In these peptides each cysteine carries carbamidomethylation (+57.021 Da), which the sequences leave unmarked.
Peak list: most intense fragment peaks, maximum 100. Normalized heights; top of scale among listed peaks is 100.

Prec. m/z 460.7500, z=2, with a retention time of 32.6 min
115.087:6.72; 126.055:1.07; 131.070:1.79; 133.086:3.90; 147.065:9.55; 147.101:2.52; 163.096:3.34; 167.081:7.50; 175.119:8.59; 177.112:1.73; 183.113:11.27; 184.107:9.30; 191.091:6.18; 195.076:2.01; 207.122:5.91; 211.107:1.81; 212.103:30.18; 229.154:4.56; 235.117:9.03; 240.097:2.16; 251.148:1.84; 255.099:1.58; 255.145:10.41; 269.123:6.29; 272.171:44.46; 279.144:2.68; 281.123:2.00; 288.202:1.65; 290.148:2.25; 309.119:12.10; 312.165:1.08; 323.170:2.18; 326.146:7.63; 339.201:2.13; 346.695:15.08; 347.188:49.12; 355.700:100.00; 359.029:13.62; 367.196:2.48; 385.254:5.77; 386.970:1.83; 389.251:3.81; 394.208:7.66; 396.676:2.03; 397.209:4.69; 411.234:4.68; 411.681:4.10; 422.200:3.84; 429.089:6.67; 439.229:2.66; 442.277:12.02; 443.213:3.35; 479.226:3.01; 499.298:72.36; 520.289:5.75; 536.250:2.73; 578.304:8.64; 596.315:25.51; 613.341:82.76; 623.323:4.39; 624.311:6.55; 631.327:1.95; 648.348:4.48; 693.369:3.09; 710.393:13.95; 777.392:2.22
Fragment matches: y1 +R (175.119); y2 +P (272.171); y3 +I (385.254); y4 +G (442.277); y5 +G (499.298); y6 +N (613.341); y7 +P (710.393); y7^2 (355.700); b2 +[Gln->pyro-Glu]-QV (211.107); b4 +PN (422.200); b5 +G (479.226); b6 +G (536.250); y2-NH3 (255.145); y6-NH3 (596.315); y7-NH3 (693.369); y7-NH3^2 (347.188); b3-H2O (290.148); a2 (183.113); a4 (394.208); internal PN-CO (184.107); internal PN (212.103); internal PNG (269.123); internal PNGG (326.146); internal PNGGI (439.229)
Top hit: [Gln->pyro-Glu]-QVPNGGIPR
Certainty: confident
Next best: nothing close
Calculated monoisotopic mass: 919.4876 Da
Protein's organism: Homo sapiens
Precursor neutral mass: 919.485 Da

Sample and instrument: The analysed material came from Homo sapiens. Note that fragmentation was by HCD.